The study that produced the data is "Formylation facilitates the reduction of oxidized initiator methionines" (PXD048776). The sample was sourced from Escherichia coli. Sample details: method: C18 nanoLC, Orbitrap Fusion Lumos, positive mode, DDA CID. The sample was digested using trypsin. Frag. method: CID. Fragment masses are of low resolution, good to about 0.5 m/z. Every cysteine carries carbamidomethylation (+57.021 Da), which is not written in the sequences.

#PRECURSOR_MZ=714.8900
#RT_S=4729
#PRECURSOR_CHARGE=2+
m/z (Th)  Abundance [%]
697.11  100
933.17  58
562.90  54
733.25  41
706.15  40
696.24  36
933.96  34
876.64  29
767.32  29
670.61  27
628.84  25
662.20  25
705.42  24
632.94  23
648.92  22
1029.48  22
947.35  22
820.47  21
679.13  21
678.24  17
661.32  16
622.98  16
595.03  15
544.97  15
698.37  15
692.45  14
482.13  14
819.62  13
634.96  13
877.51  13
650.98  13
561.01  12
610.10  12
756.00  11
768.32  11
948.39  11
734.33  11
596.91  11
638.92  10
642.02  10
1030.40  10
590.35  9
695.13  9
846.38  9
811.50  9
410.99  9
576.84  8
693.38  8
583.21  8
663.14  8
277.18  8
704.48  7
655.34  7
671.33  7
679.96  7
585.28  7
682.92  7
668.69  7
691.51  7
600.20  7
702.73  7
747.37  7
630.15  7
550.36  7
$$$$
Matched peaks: 482.13 b5; 583.21 b6; 628.84 y11²⁺; 662.20 y5; 663.14 y5 M+1; 678.24 b7-H2O; 696.24 b7; 706.15 prec-H2O²⁺; 733.25 y6; 734.33 y6 M+1; 767.32 b8; 768.32 b8 M+1; 846.38 y7; 947.35 y8; 948.39 y8 M+1
Shortlist:
- GDPVITIAPLSW(diox)K	0.35
Neutral mass: 1427.765 Da